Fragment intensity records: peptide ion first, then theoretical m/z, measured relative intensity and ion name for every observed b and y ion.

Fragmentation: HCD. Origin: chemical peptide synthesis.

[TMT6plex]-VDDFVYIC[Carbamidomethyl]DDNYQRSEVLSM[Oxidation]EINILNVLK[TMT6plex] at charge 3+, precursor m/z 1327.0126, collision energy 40
559.292 / 100 (b3)
376.276 / 62 (y1)
805.429 / 49 (b5)
706.361 / 47 (b4)
968.493 / 37 (b6)
444.266 / 36 (b2)
489.360 / 36 (y2)
702.471 / 21 (y4)
815.555 / 17 (y5)
1081.577 / 17 (b7)
329.239 / 16 (b1)
588.428 / 14 (y3)
1125.005 / 8 (b16 2+)
1042.682 / 7 (y7)
1174.539 / 7 (b17 2+)
1356.634 / 6 (b9)
1471.661 / 5 (b10)
928.639 / 3 (y6)
1155.766 / 3 (y8)
1231.081 / 3 (b18 2+)
1274.597 / 3 (b19 2+)

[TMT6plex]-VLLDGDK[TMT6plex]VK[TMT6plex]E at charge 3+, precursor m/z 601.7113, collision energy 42
329.239 / 100 (b1)
567.350 / 94 (y6 2+)
481.326 / 83 (y4 2+)
670.434 / 70 (b4)
442.323 / 59 (b2)
505.318 / 40 (y2)
842.482 / 39 (b6)
737.948 / 38 (y9 2+)
555.407 / 23 (b3)
604.387 / 20 (y3)
681.406 / 18 (y8 2+)
600.374 / 17 (b7 2+)
624.864 / 16 (y7 2+)
649.908 / 10 (b8 2+)
727.455 / 7 (b5)
1133.693 / 6 (y6)
1248.720 / 5 (y7)
1361.804 / 5 (y8)

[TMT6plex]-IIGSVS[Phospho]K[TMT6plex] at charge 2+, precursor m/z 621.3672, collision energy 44
343.254 / 100 (b1)
456.338 / 34 (b2)
376.276 / 33 (y1)
600.392 / 23 (b4)
513.360 / 19 (b3)
699.460 / 6 (b5)

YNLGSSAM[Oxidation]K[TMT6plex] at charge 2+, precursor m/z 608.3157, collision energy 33
278.114 / 100 (b2)
825.434 / 58 (y6)
681.380 / 33 (y4)
523.311 / 32 (y2)
376.276 / 30 (y1)
594.348 / 26 (y3)
768.412 / 24 (y5)
469.763 / 19 (y7 2+)
938.518 / 14 (y7)
391.198 / 9 (b3)
341.194 / 7 (y4 2+)
384.710 / 6 (y5 2+)
413.221 / 5 (y6 2+)
448.219 / 3 (b4)
526.784 / 2 (y8 2+)
535.251 / 2 (b5)